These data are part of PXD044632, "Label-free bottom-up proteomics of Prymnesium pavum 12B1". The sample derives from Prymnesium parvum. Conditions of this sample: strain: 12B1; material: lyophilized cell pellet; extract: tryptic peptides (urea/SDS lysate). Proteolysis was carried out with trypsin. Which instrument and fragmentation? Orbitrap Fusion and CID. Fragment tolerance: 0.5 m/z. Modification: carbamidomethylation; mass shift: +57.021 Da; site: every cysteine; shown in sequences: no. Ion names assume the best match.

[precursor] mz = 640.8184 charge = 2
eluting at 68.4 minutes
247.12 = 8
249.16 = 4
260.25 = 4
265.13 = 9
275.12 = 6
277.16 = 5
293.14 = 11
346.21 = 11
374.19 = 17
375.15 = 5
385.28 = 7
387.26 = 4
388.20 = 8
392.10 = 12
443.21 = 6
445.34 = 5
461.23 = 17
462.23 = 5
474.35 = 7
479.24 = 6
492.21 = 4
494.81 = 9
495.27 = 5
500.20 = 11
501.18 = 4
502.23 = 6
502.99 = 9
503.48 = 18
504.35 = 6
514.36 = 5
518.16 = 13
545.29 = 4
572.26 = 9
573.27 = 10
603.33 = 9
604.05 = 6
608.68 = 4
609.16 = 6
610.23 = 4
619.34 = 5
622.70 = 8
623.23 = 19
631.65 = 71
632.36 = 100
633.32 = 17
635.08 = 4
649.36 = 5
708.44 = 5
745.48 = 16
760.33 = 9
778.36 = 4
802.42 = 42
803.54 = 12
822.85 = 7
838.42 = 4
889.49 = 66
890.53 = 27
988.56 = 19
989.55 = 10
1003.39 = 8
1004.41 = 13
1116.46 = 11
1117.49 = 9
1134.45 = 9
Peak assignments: [(260.25, "y2 +IK"), (388.20, "y3 +Q"), (503.48, "y4 +D"), (632.36, "y5 +E"), (745.48, "y6 +L"), (802.42, "y7 +G"), (889.49, "y8 +S"), (445.34, "y8 2+"), (988.56, "y9 +V"), (494.81, "y9 2+"), (293.14, "b2 +EY"), (392.10, "b3 +V"), (479.24, "b4 +S"), (649.36, "b6 +GL"), (778.36, "b7 +E"), (275.12, "b2-H2O"), (374.19, "b3-H2O"), (461.23, "b4-H2O"), (518.16, "b5-H2O"), (760.33, "b7-H2O"), (1003.39, "b9-H2O"), (1004.41, "b9-NH3"), (1116.46, "b10-H2O"), (265.13, "a2"), (631.65, "parent-H2O 2+"), (504.35, "y4 isotope"), (633.32, "y5 isotope"), (803.54, "y7 isotope"), (890.53, "y8 isotope"), (989.55, "y9 isotope")]
Peptide call: EYVSGLEDQIK [confident]
Modifications: none; Chemical formula: C56H89N13O21; Mass error: -5.7 ppm; Share of listed intensity explained: 71%; Backbone bonds with an ion: 8 of 10; Observed mass: 1279.622 Da